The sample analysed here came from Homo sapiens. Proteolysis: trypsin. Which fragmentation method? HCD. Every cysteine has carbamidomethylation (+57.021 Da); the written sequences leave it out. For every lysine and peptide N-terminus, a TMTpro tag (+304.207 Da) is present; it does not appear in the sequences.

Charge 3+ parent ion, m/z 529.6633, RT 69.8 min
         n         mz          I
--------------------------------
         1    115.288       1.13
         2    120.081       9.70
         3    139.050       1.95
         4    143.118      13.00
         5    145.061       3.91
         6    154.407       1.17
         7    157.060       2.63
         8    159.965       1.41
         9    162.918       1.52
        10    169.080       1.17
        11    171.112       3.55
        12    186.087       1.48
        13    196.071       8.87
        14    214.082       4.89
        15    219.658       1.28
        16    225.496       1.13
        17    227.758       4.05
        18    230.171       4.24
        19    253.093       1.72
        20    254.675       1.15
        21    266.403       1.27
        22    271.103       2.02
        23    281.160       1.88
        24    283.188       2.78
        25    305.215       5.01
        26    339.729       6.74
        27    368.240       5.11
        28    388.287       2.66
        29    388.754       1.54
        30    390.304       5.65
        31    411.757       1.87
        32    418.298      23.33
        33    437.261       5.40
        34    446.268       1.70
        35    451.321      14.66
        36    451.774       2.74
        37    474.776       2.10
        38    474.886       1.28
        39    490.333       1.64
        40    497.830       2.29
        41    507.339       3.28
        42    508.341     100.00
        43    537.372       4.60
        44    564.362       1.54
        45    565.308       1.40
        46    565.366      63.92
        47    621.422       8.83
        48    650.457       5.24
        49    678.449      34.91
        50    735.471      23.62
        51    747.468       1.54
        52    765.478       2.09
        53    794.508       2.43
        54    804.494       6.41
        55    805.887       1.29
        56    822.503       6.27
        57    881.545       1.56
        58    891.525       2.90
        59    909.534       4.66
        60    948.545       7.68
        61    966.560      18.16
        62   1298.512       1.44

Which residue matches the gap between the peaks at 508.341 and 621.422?
Subtraction gives 113.081, which matches the residue mass of leucine or isoleucine (L/I) (113.084).

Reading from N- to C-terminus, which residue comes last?
Lysine (K)

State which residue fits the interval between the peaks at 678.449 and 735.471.
They sit 57.022 apart, and that matches glycine (G) (residue mass 57.021).

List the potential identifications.
LFLGSSGIGK
Conf.: firm, 99%

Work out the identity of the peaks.
imm. F at 120.08; internal-LG-CO at 143.12; internal-GS at 145.06; internal-LG at 171.11; y2++ at 254.68; cleaved tag at 305.22; y4++ at 339.73; a1 at 390.30; b1 at 418.30; y7-H2O++ at 446.27; y1 at 451.32; y2-H2O at 490.33; y2 at 508.34; a2 at 537.37; b2 at 565.37; y3 at 621.42; a3 at 650.46; b3 at 678.45; b4 at 735.47; y5-H2O at 747.47; y5 at 765.48; a5 at 794.51; b5-H2O at 804.49; b5 at 822.50; a6 at 881.55; b6-H2O at 891.53; b6 at 909.53; b7-H2O at 948.55; b7 at 966.56

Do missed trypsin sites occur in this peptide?
None.

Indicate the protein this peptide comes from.
Mitochondrial disaggregase (CLPB, Q9H078), residues 378 to 387.

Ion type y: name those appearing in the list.
y1, y2, y3, y4 and y5.

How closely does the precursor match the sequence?
The mass error is -0.5 ppm, as the calculated m/z is 529.6636.